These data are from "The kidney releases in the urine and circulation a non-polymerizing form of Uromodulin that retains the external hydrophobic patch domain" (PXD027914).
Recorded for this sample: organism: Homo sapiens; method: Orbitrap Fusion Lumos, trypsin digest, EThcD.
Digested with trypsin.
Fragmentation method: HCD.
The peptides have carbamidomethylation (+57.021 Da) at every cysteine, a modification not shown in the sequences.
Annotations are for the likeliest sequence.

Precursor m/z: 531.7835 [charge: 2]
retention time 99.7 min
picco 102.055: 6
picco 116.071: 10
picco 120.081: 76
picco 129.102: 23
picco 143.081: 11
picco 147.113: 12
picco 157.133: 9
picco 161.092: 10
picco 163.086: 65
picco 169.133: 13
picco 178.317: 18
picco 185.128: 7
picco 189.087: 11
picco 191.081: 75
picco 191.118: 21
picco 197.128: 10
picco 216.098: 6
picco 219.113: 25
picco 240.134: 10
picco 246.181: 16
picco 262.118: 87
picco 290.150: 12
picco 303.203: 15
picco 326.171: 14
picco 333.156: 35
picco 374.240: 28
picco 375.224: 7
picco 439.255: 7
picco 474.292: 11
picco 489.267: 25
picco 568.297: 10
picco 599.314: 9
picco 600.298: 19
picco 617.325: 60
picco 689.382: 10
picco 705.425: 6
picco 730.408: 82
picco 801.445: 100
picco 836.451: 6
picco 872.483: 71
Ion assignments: 147.113 -> y1 +K | 246.181 -> y2 +V | 303.203 -> y3 +G | 374.240 -> y4 +A | 489.267 -> y5 +D | 617.325 -> y6 +Q | 730.408 -> y7 +L | 801.445 -> y8 +A | 872.483 -> y9 +A | 191.081 -> b1 +[Carbamyl]-F | 262.118 -> b2 +A | 333.156 -> b3 +A | 129.102 -> y1-H2O | 599.314 -> y6-H2O | 600.298 -> y6-NH3 | 163.086 -> a1 | 143.081 -> int. AA | 157.133 -> int. AL-CO | 185.128 -> int. AL | 120.081 -> imm. F
Possible sequences:
1. [Carbamyl]-FAALQDAGVK | 0.90
Modifications: carbamylation on the N-terminus
Theoretical neutral mass: 1061.5506 Da
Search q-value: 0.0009
Measured neutral mass: 1061.552 Da